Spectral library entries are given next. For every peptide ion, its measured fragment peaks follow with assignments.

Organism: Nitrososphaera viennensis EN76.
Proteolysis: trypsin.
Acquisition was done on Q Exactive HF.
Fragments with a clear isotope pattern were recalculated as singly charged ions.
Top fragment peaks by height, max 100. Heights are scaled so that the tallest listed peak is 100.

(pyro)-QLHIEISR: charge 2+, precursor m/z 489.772
617.361[100] = y5; 362.182[96] = b3; 978.535[90] = parent; 504.278[87] = y4; 754.420[71] = y6
419.995[66]; 110.072[66] = imm(H); 86.097[57] = imm(L/I); 334.187[25] = a3; 70.066[20]
475.265[20] = b4; 375.234[20] = y3; 175.119[20] = y1; 91.058[19]; 418.995[19]
401.983[15]; 1356.697[15]; 136.075[14]; 158.964[13]; 604.310[13] = b5
621.341[11]; 262.151[11] = y2; 447.272[11] = a4; 223.155[11] = int. LH-28; 450.743[10]
72.081[10]; 167.055[10]; 120.081[9]; 129.102[9]; 84.081[9]
147.113[9]; 480.765[8] = parent-18^2+; 486.267[8] = y4-18; 199.181[7]; 201.123[6] = int. IS
275.175[6]; 130.086[6]; 197.129[6] = a2; 158.092[6] = y1-17; 251.151[6] = int. LH
393.230[6]; 439.247[6]; 258.161[5]; 183.149[5]; 73.047[5]
245.125[4] = y2-17; 229.118[4]; 207.113[4] = b2-18; 508.255[4]; 400.982[4]
286.155[4]; 564.800[4]; 112.087[4] = imm(R-17); 187.145[4]; 258.146[4]
84.045[3] = a1; 396.898[3]; 102.055[3] = imm(E); 394.898[3]; 577.240[3]
717.391[3] = b6; 151.223[3]; 318.192[3]; 74.060[3]; 324.228[3]
211.145[3]; 162.091[3]; 246.162[3]; 724.385[3]; 729.987[3]
202.790[3]; 101.071[3] = imm(Q); 282.909[3]; 221.831[3]; 173.128[3] = int. IS-28
237.354[3]; 131.683[3]; 68.069[3]
Probability correct: 0.99

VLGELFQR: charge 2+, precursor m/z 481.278
749.392[100] = y6; 185.165[54] = a2; 86.097[51] = imm(L/I); 72.081[50] = imm(V); 799.490[27]
70.066[24]; 862.475[20] = y7; 719.408[19]; 136.076[18]; 563.329[13] = y4
213.159[12] = b2; 244.165[11]; 702.437[11]; 691.412[9]; 589.353[9]
129.102[9]; 175.119[8] = y1; 171.113[7] = int. LG; 450.245[7] = y3; 385.845[6]
183.149[6]; 147.113[6]; 84.081[6]; 145.097[5]; 391.232[5]
120.081[5] = imm(F); 143.118[5] = int. LG-28; 260.196[5]; 692.369[5] = y5; 233.128[4]
211.144[4]; 300.154[4] = int. LGE; 572.356[4]; 476.271[4]; 158.964[4]
790.464[4]; 458.270[4]; 606.323[4]; 210.007[3]; 226.155[3]
261.123[3]; 270.181[3] = b3; 571.352[2]; 286.151[2] = y2-17; 242.149[2]
187.071[2] = int. GE; 173.092[2]; 367.835[2]; 130.086[2]; 74.060[2]
147.044[2]; 834.472[2]; 102.055[2] = imm(E); 325.879[2]; 101.071[2] = imm(Q)
187.108[2]; 276.133[2] = int. FQ; 307.868[2]; 403.855[2]; 732.366[2] = y6-17
330.166[2]; 70.063[1]; 540.302[1]; 359.202[1]; 433.218[1] = y3-17
201.123[1]; 861.500[1]; 443.250[1]; 159.076[1] = int. GE-28; 371.228[1]
342.178[1]; 676.399[1]; 207.113[1]; 303.176[1] = y2; 197.128[1]
191.118[1]; 333.200[1]; 731.383[1] = y6-18; 191.010[1]; 366.863[1]
791.452[1]; 101.108[1]; 199.180[1]; 110.071[1]
Probability correct: 0.99